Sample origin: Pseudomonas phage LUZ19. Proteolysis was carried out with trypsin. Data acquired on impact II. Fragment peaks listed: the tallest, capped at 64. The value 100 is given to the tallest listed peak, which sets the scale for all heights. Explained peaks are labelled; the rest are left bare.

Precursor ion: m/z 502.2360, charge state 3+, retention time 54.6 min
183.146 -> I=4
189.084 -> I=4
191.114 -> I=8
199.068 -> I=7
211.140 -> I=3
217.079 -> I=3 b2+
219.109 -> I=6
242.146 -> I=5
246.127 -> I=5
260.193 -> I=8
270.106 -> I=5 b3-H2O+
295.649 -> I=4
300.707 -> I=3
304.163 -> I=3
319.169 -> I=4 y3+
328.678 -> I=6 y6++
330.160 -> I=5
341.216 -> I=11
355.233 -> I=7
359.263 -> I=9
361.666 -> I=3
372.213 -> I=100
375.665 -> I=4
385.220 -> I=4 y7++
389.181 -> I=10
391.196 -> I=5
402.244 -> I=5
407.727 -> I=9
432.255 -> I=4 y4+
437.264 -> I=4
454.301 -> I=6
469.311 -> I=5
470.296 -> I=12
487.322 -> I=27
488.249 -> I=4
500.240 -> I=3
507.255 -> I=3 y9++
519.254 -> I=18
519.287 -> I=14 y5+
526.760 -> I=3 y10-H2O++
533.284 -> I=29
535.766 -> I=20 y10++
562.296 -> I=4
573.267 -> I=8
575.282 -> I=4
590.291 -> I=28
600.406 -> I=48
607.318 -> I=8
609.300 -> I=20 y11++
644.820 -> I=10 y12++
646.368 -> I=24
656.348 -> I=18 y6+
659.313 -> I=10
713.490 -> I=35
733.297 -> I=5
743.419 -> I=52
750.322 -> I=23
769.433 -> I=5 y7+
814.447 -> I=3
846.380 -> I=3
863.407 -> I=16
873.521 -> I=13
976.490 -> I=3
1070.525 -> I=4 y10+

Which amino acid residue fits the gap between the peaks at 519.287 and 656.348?
Taking the difference yields 137.061, in agreement with histidine (H), residue mass 137.059.

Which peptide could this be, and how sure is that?
DTAFGDELHSLSGR
Estimated confidence: near certain, 99%

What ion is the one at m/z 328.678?
Peak m/z 328.678 -> y6++: the last 6 residues (HSLSGR), charge 2+.

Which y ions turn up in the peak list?
y3, y4, y5, y6, y7, y9, y10, y11 and y12.

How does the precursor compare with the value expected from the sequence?
Calculation gives m/z 502.2391, hence an error of -6.1 ppm.

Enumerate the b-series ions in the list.
b2.